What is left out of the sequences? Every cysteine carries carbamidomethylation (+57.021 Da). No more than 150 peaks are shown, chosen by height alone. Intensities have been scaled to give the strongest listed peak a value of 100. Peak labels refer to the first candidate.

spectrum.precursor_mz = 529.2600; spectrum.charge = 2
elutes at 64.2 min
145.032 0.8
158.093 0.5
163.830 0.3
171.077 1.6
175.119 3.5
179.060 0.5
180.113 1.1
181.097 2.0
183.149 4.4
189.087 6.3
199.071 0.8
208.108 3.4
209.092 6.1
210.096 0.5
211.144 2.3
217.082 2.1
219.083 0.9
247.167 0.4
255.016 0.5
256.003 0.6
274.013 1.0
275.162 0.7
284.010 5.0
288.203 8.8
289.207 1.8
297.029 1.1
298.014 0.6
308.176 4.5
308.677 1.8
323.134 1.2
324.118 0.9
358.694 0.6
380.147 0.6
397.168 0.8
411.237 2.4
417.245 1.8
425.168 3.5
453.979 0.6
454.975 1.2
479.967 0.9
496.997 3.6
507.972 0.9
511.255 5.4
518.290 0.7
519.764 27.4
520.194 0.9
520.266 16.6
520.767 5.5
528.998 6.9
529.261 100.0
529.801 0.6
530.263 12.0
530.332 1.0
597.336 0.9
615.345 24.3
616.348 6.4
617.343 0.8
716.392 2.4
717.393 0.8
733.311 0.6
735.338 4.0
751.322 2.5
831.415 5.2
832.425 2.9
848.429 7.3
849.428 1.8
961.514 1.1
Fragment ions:
529.26,precursor²⁺
615.35,y5
288.20,y2
616.35,y5 M+1
209.09,b2-H2O
831.42,y7
308.18,y5²⁺
175.12,y1
425.17,b4-H2O
832.43,y7 M+1
716.39,y6
308.68,y5²⁺ M+1
417.25,y3
289.21,y2 M+1
597.34,y5-H2O
324.12,b3-H2O
717.39,y6 M+1
518.29,y4
358.69,y6²⁺
158.09,y1-NH3
210.10,b2-H2O M+1
Top hit: Q[+0.9840]PDTPTELR
Posterior probability: 0.90
Not ruled out: QPDTPTELR selected as M+1 0.05
Modified residues: deamidation on Q1; Mass error: -3.1 ppm; Cleavages seen: 7 of 8; Taxon: Homo sapiens; Observed mass: 1056.505 Da

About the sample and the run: Derived from Homo sapiens. Peptides were produced with trypsin as the protease. The fragmentation method was HCD.